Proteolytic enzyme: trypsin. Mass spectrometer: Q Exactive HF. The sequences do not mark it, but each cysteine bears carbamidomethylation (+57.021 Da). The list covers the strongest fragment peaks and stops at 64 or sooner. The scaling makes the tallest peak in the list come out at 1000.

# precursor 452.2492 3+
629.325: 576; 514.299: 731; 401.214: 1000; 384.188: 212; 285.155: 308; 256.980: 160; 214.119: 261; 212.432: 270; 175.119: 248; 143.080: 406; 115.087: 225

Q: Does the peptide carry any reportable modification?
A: No, there is none to report.

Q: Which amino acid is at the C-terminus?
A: R, that is, arginine.

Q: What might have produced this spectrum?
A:
  AAAAITNLDLPER (prob. 99%)

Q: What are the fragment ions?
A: 115.09 = a(2), 143.08 = b(2), 175.12 = y(1), 214.12 = b(3), 285.16 = b(4), 384.19 = y(3)-NH3, 401.21 = y(3), 514.30 = y(4), 629.33 = y(5)